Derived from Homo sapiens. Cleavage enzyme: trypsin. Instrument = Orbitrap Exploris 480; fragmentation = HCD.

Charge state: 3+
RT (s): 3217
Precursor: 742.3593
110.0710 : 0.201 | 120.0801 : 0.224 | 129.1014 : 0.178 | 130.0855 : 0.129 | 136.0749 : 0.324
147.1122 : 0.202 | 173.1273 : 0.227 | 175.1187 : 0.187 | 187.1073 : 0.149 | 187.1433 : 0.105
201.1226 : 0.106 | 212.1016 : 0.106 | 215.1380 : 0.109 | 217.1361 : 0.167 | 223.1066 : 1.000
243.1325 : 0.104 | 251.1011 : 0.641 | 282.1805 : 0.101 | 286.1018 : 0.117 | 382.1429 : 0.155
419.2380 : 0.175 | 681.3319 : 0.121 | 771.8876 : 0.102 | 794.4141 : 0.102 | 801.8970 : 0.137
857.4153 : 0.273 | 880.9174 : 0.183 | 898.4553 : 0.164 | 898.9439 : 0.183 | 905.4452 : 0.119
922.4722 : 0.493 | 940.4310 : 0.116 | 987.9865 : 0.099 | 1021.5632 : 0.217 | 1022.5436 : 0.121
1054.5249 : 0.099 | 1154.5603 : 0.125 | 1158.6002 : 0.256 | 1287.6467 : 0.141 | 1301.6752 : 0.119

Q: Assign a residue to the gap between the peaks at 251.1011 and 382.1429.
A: The peaks are 131.0418 apart, matching methionine (M) with residue mass 131.0405.

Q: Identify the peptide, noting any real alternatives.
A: SYMLQDSLEHVQLFDLMR
P(correct): 0.99
Close rivals: none in contention

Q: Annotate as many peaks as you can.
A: y1 = 175.1187 | y3 = 419.2380 | y5 = 681.3319 | y6 = 794.4141 | y7 = 922.4722 | y8 = 1021.5632 | y9 = 1158.6002 | y10 = 1287.6467 | y13(2+) = 801.8970 | y16(2+) = 987.9865 | b2 = 251.1011 | b3 = 382.1429 | y7-NH3 = 905.4452 | y14-NH3(2+) = 857.4153 | a2 = 223.1066 | int SL-CO = 173.1273 | int SL = 201.1226 | int LE-CO = 215.1380 | int LE = 243.1325 | Imm-H = 110.0710 | Imm-F = 120.0801 | Imm-Y = 136.0749

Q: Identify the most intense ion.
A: m/z 223.1066 is labelled a2, which refers to the first 2 residues (SY), charge 1+, minus CO.

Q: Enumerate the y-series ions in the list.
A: y1, y3, y5, y6, y7, y8, y9, y10, y13 and y16.

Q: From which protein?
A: Dual specificity protein kinase CLK3 (CLK3, P49761), residues 433 to 450.